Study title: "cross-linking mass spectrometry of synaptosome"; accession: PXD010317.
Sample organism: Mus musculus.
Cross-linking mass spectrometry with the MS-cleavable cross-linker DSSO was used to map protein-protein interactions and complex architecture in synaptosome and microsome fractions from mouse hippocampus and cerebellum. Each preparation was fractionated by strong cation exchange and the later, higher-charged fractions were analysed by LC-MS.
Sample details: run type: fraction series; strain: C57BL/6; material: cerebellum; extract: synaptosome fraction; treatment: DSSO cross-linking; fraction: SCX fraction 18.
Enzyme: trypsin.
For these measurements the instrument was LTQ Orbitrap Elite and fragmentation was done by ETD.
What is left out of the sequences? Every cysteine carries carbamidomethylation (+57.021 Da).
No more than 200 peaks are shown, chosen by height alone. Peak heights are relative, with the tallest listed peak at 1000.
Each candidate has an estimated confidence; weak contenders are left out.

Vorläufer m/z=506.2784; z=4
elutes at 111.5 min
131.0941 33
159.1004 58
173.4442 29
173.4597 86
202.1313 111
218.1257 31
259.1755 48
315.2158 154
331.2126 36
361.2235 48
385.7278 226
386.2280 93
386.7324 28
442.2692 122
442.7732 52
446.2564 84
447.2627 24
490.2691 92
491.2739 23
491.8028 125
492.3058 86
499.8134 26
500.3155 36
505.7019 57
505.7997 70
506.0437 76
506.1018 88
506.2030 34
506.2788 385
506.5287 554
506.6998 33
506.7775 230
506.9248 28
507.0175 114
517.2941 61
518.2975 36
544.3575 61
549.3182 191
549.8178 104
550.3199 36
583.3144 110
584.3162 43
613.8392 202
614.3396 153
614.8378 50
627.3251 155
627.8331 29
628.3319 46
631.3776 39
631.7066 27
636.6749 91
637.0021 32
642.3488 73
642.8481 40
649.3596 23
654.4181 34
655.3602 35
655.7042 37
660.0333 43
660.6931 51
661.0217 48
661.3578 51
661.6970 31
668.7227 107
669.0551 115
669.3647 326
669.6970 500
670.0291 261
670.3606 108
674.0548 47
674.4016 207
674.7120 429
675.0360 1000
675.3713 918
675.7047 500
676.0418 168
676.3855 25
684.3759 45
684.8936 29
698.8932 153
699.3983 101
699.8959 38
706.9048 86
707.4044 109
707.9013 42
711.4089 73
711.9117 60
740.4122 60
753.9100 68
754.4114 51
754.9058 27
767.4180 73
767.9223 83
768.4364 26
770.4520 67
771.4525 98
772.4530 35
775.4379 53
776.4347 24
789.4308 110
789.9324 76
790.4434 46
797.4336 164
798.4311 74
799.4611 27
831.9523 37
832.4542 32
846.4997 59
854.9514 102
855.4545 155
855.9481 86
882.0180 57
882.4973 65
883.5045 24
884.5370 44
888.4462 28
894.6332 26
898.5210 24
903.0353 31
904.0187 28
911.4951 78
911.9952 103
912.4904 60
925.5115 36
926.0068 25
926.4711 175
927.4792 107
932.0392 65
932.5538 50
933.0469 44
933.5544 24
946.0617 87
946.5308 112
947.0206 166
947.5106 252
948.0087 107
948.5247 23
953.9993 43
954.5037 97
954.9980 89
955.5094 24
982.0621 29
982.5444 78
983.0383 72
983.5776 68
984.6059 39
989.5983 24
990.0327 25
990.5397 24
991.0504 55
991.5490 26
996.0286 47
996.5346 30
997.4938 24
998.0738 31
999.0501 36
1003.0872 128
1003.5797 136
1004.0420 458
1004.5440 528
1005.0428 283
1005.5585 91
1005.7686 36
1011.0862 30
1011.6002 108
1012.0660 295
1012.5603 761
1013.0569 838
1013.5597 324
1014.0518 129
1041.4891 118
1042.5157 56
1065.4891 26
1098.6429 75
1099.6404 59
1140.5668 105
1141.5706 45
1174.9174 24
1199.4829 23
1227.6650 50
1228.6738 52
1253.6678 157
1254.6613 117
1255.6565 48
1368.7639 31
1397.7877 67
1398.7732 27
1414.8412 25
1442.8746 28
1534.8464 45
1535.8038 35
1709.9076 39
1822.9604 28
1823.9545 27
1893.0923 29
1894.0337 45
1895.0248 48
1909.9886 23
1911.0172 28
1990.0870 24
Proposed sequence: VFPEHIGEDVLRPAMLAK (99%)
Formula: C92H148N24O25S
Calculated monoisotopic mass: 2021.0768 Da
Error: +3.8 ppm
Share of listed intensity explained: 34%
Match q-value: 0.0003
Species: Mus musculus
Measured neutral mass: 2021.084 Da
Fragment annotation: z1 at 131.0941 | z2 at 202.1313 | z3 at 315.2158 | c3 at 361.2235 | z7²⁺ at 385.7278 | z7²⁺ 13C at 386.2280 | z7²⁺ 13C2 at 386.7324 | z8²⁺ at 442.2692 | z8²⁺ 13C at 442.7732 | z4 at 446.2564 | z4+H at 447.2627 | c4 at 490.2691 | c4 13C at 491.2739 | z9²⁺ at 491.8028 | z9²⁺ 13C at 492.3058 | precursor⁴⁺ at 506.2788 | precursor⁴⁺ 13C at 506.5287 | precursor⁴⁺ 13C2 at 506.7775 | z5 at 517.2941 | z5 13C at 518.2975 | z10²⁺ at 549.3182 | z10²⁺ 13C at 549.8178 | z10²⁺ 13C2 at 550.3199 | z11²⁺ at 613.8392 | z11²⁺ 13C at 614.3396 | z11²⁺ 13C2 at 614.8378 | c5 at 627.3251 | c5 13C at 628.3319 | z12²⁺ at 642.3488 | z12²⁺ 13C at 642.8481 | z13²⁺ at 698.8932 | z13²⁺ 13C at 699.3983 | z13²⁺ 13C2 at 699.8959 | c6 at 740.4122 | c13²⁺ at 753.9100 | c13²⁺ 13C at 754.4114 | z14²⁺ at 767.4180 | z14²⁺ 13C at 767.9223 | z7 at 770.4520 | z7+H at 771.4525 | z7+H 13C at 772.4530 | c14²⁺ at 789.4308 | c14²⁺ 13C at 789.9324 | c7 at 797.4336 | c7 13C at 798.4311 | z15²⁺ at 831.9523 | z15²⁺ 13C at 832.4542 | c15²⁺ at 854.9514 | c15²⁺ 13C at 855.4545 | z8+H at 884.5370 | c16²⁺ at 911.4951 | c16²⁺ 13C at 911.9952 | c16²⁺ 13C2 at 912.4904 | c8 at 926.4711 | c8 13C at 927.4792 | c17²⁺ at 947.0206 | z17²⁺ at 953.9993 | z17²⁺ 13C at 954.5037 | z17²⁺ 13C2 at 954.9980 | c9 at 1041.4891 | z10+H at 1098.6429 | z10+H 13C at 1099.6404 | c10 at 1140.5668 | c10 13C at 1141.5706 | c11 at 1253.6678 | c11 13C at 1254.6613 | c11 13C2 at 1255.6565 | z13+H at 1397.7877 | z14+H at 1534.8464